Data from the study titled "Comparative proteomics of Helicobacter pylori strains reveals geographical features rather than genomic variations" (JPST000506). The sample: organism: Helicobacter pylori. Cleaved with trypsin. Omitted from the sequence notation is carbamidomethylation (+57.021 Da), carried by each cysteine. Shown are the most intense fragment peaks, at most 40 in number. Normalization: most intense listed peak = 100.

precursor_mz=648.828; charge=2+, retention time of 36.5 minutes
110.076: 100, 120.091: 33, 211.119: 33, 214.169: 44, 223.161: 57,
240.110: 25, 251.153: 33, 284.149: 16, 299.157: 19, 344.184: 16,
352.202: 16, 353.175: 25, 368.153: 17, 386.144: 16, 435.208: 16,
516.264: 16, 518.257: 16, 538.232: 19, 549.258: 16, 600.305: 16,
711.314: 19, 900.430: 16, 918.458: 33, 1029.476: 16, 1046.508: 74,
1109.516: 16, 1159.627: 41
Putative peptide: HLQQLQNMER
Conf.: 0.90
PTMs: none
Share of listed intensity explained: 25%
Bond coverage: 3 of 9
Precursor neutral mass: 1295.641 Da
Residues the ladder does not order: H1-L2, Q4-N7, M8-R10
Fragment annotation: 251.15 b2; 435.21 y3; 900.43 y7-18; 918.46 y7; 1029.48 y8-17; 1046.51 y8